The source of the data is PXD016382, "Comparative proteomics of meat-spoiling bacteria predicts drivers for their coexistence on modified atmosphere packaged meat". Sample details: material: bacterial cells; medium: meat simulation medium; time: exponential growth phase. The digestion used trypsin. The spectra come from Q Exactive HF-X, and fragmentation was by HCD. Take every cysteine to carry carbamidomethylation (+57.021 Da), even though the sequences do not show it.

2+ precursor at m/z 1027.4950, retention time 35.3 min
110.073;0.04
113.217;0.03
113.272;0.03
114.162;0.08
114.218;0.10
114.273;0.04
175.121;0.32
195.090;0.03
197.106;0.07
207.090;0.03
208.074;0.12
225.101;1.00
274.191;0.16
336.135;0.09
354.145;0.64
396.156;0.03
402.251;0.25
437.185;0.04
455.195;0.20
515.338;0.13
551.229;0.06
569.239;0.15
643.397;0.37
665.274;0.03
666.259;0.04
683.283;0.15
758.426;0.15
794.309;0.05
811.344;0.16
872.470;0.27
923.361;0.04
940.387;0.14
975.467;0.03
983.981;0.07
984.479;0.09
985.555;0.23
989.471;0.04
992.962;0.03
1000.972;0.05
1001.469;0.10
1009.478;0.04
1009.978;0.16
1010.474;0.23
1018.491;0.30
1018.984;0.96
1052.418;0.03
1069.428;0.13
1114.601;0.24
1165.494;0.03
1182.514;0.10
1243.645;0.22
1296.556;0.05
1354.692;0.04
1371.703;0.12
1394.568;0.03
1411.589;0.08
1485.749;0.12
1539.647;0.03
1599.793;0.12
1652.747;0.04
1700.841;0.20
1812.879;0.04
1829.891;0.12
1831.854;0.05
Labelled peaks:
175.121: y1
274.191: y2
402.251: y3
515.338: y4
643.397: y5
758.426: y6
872.470: y7
985.555: y8
1114.601: y9
1243.645: y10
1371.703: y11
1485.749: y12
1599.793: y13
1700.841: y14
1829.891: y15
983.981: y16²⁺
225.101: b2
354.145: b3
455.195: b4
569.239: b5
683.283: b6
811.344: b7
940.387: b8
1069.428: b9
1182.514: b10
1296.556: b11
1411.589: b12
1539.647: b13
1652.747: b14
975.467: y16-NH3²⁺
207.090: b2-H2O
336.135: b3-H2O
437.185: b4-H2O
551.229: b5-H2O
665.274: b6-H2O
666.259: b6-NH3
923.361: b8-NH3
1165.494: b10-NH3
1394.568: b12-NH3
197.106: a2
1018.491: precursor-H2O²⁺
1018.984: precursor-NH3²⁺
110.073: immonium H
984.479: y16²⁺ isotope
Ranked matches:
1) SHETNNQEELNDQLQVR - 0.99
PTMs: none
Formula: C82H132N28O34
Theoretical neutral mass: 2052.9461 Da
Error: +14.3 ppm
Cleavages seen: 16 of 16
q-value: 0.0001
Source protein: Lysine--tRNA ligase (lysS, A0A5F0MW90)
Location: 2-18
Observed mass: 2052.975 Da
Stretches of unproven order: none